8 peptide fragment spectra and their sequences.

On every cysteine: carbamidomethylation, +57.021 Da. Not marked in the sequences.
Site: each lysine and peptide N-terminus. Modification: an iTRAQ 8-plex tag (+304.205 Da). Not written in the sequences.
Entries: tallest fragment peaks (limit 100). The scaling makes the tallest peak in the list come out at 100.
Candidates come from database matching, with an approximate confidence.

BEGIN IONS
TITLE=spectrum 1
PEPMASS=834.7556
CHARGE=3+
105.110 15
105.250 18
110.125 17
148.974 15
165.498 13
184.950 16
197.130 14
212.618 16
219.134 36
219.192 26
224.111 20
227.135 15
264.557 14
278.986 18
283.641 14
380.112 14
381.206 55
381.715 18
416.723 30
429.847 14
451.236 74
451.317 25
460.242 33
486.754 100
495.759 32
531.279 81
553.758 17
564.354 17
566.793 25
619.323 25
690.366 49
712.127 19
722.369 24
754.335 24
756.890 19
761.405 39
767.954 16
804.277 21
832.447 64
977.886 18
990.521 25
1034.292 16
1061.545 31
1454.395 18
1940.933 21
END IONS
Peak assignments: 531.28 = b2-NH3 | 832.45 = b6 | 690.37 = b4 | 761.41 = b5 | 219.13 = y2 | 1061.55 = b9 | 990.52 = b8 | 619.32 = b3
Best candidate: DQAAAASAAADTISTLDAFTSSL (prob. 0.90)
Modified residues: only the fixed ones; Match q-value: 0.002; Protein match: Uncharacterized protein (PTTT1_LOCUS10776, A0A8J9S4S7); Position in protein: 160-182; Neutral mass: 2501.245 Da

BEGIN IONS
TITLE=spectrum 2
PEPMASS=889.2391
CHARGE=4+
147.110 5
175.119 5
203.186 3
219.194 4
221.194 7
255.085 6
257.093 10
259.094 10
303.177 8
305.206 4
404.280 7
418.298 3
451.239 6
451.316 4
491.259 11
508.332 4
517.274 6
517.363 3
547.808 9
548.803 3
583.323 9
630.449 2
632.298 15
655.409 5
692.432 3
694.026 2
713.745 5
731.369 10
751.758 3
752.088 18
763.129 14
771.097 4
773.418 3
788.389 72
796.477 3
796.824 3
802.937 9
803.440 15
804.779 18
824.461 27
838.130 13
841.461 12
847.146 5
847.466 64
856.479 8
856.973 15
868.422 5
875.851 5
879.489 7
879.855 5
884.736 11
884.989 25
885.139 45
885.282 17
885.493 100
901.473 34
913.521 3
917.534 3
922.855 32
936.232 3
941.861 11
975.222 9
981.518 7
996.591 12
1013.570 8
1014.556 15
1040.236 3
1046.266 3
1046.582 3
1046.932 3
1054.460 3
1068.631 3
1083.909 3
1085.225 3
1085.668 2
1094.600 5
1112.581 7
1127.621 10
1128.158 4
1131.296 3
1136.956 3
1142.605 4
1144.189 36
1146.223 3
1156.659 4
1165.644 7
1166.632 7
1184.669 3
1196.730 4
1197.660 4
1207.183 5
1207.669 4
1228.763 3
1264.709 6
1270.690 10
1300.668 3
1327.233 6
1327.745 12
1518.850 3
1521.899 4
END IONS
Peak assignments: 788.39 = y8 | 847.47 = b18^3 | 901.47 = y9 | 922.86 = b20^3 | 884.99 = prec-NH3^4 | 804.78 = b17^3 | 752.09 = b15^3 | 632.30 = y6 | 1014.56 = y10 | 1327.75 = b19^2 M+1 | 941.86 = b21^3 | 884.74 = prec-H2O^4 | 1270.69 = b18^2 | 1127.62 = b15^2 | 731.37 = y7 | 303.18 = y3 | 451.24 = y9^2 | 517.27 = y5 | 1327.23 = b19^2 | 713.75 = b14^3 | 175.12 = y1 | 1197.66 = b17-H2O^2 | 1142.61 = y11 | 771.10 = b16^3 | 418.30 = b1 | 1300.67 = y13 | 1184.67 = b8-NH3 | 517.36 = b2 | 1046.27 = b24^3
Best candidate: LVNADRVEKVTFSADGTQLLGVDVDGAR (prob. 0.99)
Modified residues: only the fixed ones; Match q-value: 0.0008; Protein match: Uncharacterized protein (PTTT1_LOCUS2412, A0A8J9RY79); Position in protein: 75-102; Neutral mass: 3552.927 Da

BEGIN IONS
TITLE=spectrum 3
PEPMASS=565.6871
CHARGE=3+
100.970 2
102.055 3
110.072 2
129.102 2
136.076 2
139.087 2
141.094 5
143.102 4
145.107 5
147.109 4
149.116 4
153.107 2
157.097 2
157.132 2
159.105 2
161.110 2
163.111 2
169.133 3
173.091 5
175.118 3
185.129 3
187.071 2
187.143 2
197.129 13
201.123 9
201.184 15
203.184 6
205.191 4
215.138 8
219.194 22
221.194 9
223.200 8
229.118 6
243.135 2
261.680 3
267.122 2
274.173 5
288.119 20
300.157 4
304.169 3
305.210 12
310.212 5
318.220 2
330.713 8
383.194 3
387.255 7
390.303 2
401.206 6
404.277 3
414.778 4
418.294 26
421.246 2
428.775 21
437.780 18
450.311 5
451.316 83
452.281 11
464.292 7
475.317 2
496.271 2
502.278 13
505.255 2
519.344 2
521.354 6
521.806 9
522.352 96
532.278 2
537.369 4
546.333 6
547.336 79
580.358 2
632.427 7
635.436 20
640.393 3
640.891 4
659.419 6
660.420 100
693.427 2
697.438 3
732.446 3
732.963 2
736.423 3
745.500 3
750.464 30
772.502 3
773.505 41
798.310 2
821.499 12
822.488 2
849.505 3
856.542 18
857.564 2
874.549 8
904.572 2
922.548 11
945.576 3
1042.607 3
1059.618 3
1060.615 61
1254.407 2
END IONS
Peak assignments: 660.42 = b3 | 522.35 = y2 | 451.32 = y1 | 547.34 = b2 | 1060.62 = b7 | 773.51 = b4 | 750.46 = y4 | 418.29 = b1 | 635.44 = y3 | 288.12 = int TAD | 856.54 = b5-H2O | 197.13 = int LT-H2O | 821.50 = y5 | 305.21 = cleaved tag | 922.55 = y6 | 201.12 = int DL-CO | 874.55 = b5 | 215.14 = int LT | 632.43 = a3 | 229.12 = int DL | 173.09 = int TA | 1042.61 = b7-H2O | 261.68 = y2^2 | 732.45 = y4-H2O | 185.13 = int LA | 102.06 = Imm-E | 390.30 = a1 | 187.07 = int AD | 243.14 = int EI | 519.34 = a2 | 157.13 = int LA-CO | 318.22 = y3^2 | 187.14 = int LT-CO
Best candidate: LEILTADLAK (prob. 0.99)
Modified residues: only the fixed ones; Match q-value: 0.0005; Protein match: Letm1 RBD domain-containing protein (PHATRDRAFT_47193, B7G2T6); Position in protein: 383-392; Neutral mass: 1694.039 Da

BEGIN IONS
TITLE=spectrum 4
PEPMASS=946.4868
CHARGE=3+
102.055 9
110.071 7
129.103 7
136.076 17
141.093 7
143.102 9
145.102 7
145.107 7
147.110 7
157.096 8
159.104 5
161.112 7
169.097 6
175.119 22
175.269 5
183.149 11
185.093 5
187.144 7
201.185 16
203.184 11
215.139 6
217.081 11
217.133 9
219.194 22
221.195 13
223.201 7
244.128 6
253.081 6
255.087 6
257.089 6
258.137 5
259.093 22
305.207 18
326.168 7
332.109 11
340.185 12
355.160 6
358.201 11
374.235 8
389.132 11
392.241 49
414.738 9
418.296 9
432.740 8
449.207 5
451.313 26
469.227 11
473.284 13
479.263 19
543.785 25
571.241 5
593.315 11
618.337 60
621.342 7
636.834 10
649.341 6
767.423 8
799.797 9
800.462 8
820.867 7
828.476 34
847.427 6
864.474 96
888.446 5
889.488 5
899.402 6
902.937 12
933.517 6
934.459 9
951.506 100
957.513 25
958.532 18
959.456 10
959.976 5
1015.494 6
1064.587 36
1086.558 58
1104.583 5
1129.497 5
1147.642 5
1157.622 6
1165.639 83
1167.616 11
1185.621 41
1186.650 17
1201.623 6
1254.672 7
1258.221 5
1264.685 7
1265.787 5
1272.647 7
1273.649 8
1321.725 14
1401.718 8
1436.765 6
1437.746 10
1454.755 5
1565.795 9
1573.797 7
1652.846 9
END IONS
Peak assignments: 951.51 = y8 | 864.47 = y7 | 1165.64 = y10 | 618.34 = b3 | 1086.56 = b7 | 392.24 = b1 | 1185.62 = b8 | 1064.59 = y9 | 828.48 = b5 | 957.51 = b6 | 175.12 = y1 | 259.09 = int EE | 1321.73 = y12 | 473.28 = y4 | 340.19 = int EPI | 332.11 = int SED | 389.13 = int SEDG | 217.08 = int SE | 469.23 = int EPIE | 1167.62 = b8-H2O | 1652.85 = y15 | 1565.80 = y14 | 102.06 = Imm-E | 767.42 = y6 | 1273.65 = b9 M+1 | 432.74 = y7^2 | 157.10 = int GV | 1401.72 = b10 | 1272.65 = b9 | 187.14 = int TL-CO | 1254.67 = b9-H2O | 129.10 = int GV-CO | 1264.69 = y11 | 215.14 = int TL | 1436.77 = y13 | 1147.64 = y10-H2O | 185.09 = int SP
Best candidate: SPEPIEEVSEDGVTLSPFFGLQR (prob. 0.99)
Modified residues: only the fixed ones; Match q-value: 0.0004; Protein match: Uncharacterized protein (PHATRDRAFT_47231, B7G2X6); Position in protein: 19-41; Neutral mass: 2836.439 Da

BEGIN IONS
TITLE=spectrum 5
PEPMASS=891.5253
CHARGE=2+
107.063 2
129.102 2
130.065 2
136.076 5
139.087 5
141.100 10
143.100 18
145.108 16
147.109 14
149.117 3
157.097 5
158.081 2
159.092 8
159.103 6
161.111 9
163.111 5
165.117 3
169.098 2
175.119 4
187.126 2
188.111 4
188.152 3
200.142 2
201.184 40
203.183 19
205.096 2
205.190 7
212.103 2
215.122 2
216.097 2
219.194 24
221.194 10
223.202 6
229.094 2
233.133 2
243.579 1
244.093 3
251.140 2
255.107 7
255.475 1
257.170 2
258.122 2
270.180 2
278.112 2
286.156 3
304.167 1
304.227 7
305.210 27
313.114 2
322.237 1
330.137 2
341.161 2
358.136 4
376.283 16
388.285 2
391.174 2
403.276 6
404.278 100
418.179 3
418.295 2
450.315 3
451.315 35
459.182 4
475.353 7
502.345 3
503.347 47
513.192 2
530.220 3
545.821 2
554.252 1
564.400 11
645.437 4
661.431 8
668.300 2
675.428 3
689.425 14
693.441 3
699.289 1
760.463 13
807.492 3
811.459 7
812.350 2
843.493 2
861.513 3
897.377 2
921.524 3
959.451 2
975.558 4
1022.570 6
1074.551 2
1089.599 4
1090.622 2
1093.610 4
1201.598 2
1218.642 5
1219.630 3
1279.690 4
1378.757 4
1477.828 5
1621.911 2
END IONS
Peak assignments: 404.28 = b1 | 503.35 = b2 | 451.32 = y1 | 305.21 = cleaved tag | 376.28 = a1 | 689.43 = b3 | 760.46 = b4 | 564.40 = y2 | 159.09 = Imm-W | 661.43 = a3 | 475.35 = a2 | 1022.57 = y6 | 1218.64 = b8 | 1093.61 = y7 | 358.14 = int NNE | 459.18 = int TNNE | 1279.69 = y8 | 1089.60 = b7 | 1378.76 = y9 | 975.56 = b6 | 286.16 = int VW | 861.51 = b5 | 921.52 = y5 | 807.49 = y4 | 693.44 = y3 | 675.43 = y3-H2O | 244.09 = int NE | 843.49 = b5-H2O | 216.10 = int TN | 258.12 = int WA | 229.09 = int NN | 330.14 = int TNN | 1201.60 = b8-NH3
Best candidate: VVWATNNEIK (prob. 0.99)
Modified residues: only the fixed ones; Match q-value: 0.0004; Protein match: Coatomer subunit beta' (COPbeta2, B7FZS9); Position in protein: 314-323; Neutral mass: 1781.036 Da

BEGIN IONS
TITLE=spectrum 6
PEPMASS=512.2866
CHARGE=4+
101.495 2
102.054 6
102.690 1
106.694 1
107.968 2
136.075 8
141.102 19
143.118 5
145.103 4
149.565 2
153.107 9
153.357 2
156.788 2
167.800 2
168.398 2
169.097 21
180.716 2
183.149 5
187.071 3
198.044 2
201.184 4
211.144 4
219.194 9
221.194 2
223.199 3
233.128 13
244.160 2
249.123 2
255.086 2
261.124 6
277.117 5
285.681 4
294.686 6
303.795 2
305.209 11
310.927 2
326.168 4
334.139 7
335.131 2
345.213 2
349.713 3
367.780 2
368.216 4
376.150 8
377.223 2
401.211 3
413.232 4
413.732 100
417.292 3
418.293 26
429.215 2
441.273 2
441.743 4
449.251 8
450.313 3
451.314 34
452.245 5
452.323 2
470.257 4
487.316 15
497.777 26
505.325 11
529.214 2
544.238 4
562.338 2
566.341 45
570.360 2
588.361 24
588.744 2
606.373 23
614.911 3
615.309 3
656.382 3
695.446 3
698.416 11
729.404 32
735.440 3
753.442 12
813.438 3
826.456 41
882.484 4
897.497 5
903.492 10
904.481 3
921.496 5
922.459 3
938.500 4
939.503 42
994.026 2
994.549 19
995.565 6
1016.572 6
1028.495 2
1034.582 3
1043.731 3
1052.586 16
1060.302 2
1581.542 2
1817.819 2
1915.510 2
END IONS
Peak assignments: 413.73 = y4^2 | 566.34 = y2 | 939.50 = b6 | 826.46 = y4 | 451.31 = y1 | 729.40 = y3 | 418.29 = b1 | 497.78 = y6^2 | 588.36 = b3-H2O | 606.37 = b3 | 169.10 = int PA | 141.10 = int PA-CO | 994.55 = y6 | 1052.59 = b7 | 487.32 = b2-H2O | 233.13 = int PY-CO | 753.44 = b4 | 505.33 = b2 | 305.21 = cleaved tag | 376.15 = int PYD | 136.08 = Imm-Y | 449.25 = y5^2 | 334.14 = int FEG | 102.05 = Imm-E | 261.12 = int PY | 921.50 = b6-H2O | 183.15 = int IP-CO | 897.50 = y5 | 277.12 = int FE | 544.24 = int PAPYD | 211.14 = int IP | 882.48 = b5 | 187.07 = int EG | 1034.58 = b7-H2O | 249.12 = int TF
Best candidate: LSTFEGIPAPYDK (prob. 0.99)
Modified residues: only the fixed ones; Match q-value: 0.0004; Protein match: Uncharacterized protein (PHATRDRAFT_25375, B7FSS8); Position in protein: 102-114; Neutral mass: 2045.117 Da

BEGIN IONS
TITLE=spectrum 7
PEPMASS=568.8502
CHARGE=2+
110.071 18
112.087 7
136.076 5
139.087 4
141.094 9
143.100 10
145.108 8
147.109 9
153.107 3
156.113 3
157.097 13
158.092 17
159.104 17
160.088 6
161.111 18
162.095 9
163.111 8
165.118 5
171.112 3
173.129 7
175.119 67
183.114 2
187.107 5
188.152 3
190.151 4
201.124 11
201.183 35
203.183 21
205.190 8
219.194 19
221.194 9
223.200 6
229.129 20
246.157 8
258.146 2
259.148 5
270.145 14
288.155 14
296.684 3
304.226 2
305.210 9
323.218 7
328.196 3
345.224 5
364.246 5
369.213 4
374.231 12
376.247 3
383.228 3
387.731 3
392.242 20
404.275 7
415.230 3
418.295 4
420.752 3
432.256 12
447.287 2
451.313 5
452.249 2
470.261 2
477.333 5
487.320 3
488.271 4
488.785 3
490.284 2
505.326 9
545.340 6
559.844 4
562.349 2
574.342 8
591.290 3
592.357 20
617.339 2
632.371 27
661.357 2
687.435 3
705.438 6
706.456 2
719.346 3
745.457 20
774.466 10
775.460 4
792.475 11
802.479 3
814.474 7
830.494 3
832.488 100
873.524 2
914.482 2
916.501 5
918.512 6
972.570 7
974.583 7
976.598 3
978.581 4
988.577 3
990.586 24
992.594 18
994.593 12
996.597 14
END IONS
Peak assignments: 175.12 = y1 | 632.37 = y6 | 592.36 = b3 | 392.24 = b1 | 745.46 = y7 | 229.13 = y2-NH3 | 158.09 = y1-NH3 | 270.15 = int SIS-H2O | 288.16 = int SIS | 432.26 = y4 | 792.48 = b5 | 774.47 = b5-H2O | 505.33 = b2 | 305.21 = cleaved tag | 574.34 = b3-H2O | 246.16 = y2 | 112.09 = Imm-R-NH3 | 545.34 = y5 | 705.44 = b4 | 477.33 = a2 | 364.25 = a1 | 345.22 = y3 | 559.84 = prec-H2O^2 | 415.23 = y4-NH3 | 687.44 = b4-H2O | 328.20 = y3-NH3 | 487.32 = b2-H2O | 258.15 = int SVA | 873.52 = b6-H2O
Best candidate: SISISVAR (prob. 0.99)
Modified residues: only the fixed ones; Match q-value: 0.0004; Protein match: Keratin, type II cytoskeletal 1 (KRT1, P04264); Position in protein: 75-82; Neutral mass: 1135.686 Da

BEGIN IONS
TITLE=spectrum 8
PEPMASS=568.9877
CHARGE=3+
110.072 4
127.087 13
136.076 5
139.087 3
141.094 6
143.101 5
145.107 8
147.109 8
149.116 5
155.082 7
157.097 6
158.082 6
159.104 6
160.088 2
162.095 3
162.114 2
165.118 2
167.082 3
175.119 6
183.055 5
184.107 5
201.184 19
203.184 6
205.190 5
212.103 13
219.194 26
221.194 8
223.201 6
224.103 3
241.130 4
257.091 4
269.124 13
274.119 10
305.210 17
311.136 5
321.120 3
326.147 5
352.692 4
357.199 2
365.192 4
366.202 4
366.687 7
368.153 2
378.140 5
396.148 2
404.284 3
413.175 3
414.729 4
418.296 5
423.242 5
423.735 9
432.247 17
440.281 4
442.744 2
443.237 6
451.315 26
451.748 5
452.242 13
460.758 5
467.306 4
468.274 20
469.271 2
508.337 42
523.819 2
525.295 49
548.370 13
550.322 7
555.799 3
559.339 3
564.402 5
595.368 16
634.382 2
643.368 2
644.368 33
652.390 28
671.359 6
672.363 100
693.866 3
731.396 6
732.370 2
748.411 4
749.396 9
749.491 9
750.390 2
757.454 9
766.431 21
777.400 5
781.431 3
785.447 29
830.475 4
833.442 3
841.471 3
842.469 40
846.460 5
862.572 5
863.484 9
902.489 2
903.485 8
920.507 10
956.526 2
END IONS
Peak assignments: 672.36 = b3 | 525.30 = b2 | 508.34 = y2 | 842.47 = b5 | 644.37 = a3 | 785.45 = b4 | 652.39 = y4 | 451.32 = y1 | 766.43 = y5 | 468.27 = b1 | 432.25 = y6^2 | 305.21 = cleaved tag | 595.37 = y3 | 127.09 = int GP-CO | 269.12 = int GPN | 212.10 = int PN | 452.24 = y7-NH3^2 | 920.51 = y7 | 757.45 = a4 | 423.74 = y6-NH3^2 | 863.48 = y6 | 903.49 = y7-NH3 | 155.08 = int GP | 326.15 = int GPNG | 451.75 = y7-H2O^2 | 460.76 = y7^2 | 846.46 = y6-NH3 | 423.24 = y6-H2O^2 | 136.08 = Imm-Y | 184.11 = int PN-CO | 440.28 = a1 | 413.18 = int PNGSG | 634.38 = y4-H2O | 902.49 = y7-H2O
Best candidate: YGFIGPNGSGK (prob. 0.99)
Modified residues: only the fixed ones; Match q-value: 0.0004; Protein match: AAA+ ATPase domain-containing protein (PTTT1_LOCUS1341, A0A8J9X017); Position in protein: 129-139; Neutral mass: 1703.941 Da

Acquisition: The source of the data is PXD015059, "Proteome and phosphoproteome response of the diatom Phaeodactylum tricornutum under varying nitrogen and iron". The sample under study is from Phaeodactylum tricornutum. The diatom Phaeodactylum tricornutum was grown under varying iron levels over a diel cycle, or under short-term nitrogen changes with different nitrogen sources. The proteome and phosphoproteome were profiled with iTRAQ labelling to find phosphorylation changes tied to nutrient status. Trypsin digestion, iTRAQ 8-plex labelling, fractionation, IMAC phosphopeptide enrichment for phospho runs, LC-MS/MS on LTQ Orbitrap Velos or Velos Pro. Enzyme: trypsin. Recorded on LTQ Orbitrap Velos.